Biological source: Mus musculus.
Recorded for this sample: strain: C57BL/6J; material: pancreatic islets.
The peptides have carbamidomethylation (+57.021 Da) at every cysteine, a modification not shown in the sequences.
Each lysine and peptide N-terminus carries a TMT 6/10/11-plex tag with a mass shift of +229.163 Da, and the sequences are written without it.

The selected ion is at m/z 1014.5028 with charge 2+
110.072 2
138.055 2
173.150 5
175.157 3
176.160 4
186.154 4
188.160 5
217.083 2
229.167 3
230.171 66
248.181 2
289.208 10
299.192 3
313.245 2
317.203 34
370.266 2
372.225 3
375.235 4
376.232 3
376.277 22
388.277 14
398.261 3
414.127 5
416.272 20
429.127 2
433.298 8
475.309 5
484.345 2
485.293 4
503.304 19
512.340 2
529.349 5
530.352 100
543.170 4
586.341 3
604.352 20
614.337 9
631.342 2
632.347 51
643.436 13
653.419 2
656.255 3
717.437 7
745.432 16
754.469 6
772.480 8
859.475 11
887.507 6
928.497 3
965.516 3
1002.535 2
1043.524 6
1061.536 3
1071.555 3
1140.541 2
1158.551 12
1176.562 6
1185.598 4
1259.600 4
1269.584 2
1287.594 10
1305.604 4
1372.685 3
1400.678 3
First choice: SVSEINS[+79.9663]DDELPGK
Assignment confidence: high
Alternative assignments: n/a
Modifications: phosphorylation on S7
Precursor error: +2.2 ppm
Bond coverage: 13 of 13
Protein: TATA element modulatory factor (Tmf1, B9EKI3)
Residues: 334-347
Species: Mus musculus
Measured neutral mass: 2026.991 Da
Order taken from the database: none
Peak assignments:
110.072 2 none
138.055 2 none
173.150 5 none
175.157 3 none
176.160 4 none
186.154 4 none
188.160 5 none
217.083 2 int(SE)
229.167 3 none
230.171 66 tag ion
248.181 2 none
289.208 10 a1
299.192 3 none
313.245 2 none
317.203 34 b1
370.266 2 none
372.225 3 none
375.235 4 none
376.232 3 none
376.277 22 y1
388.277 14 a2
398.261 3 b2-H2O
414.127 5 none
416.272 20 b2
429.127 2 none
433.298 8 y2
475.309 5 a3
484.345 2 none
485.293 4 b3-H2O
503.304 19 b3
512.340 2 y3-H2O
529.349 5 none
530.352 100 y3
543.170 4 none
586.341 3 none
604.352 20 a4
614.337 9 b4-H2O
631.342 2 none
632.347 51 b4
643.436 13 y4
653.419 2 none
656.255 3 none
717.437 7 a5
745.432 16 b5
754.469 6 y5-H2O
772.480 8 y5
859.475 11 b6
887.507 6 y6
928.497 3 b7-H3PO4
965.516 3 precursor-H3PO4++
1002.535 2 y7
1043.524 6 b8-H3PO4
1061.536 3 none
1071.555 3 y8-H3PO4
1140.541 2 none
1158.551 12 b9-H3PO4
1176.562 6 none
1185.598 4 y9-H3PO4
1259.600 4 none
1269.584 2 none
1287.594 10 b10-H3PO4
1305.604 4 none
1372.685 3 none
1400.678 3 b11-H3PO4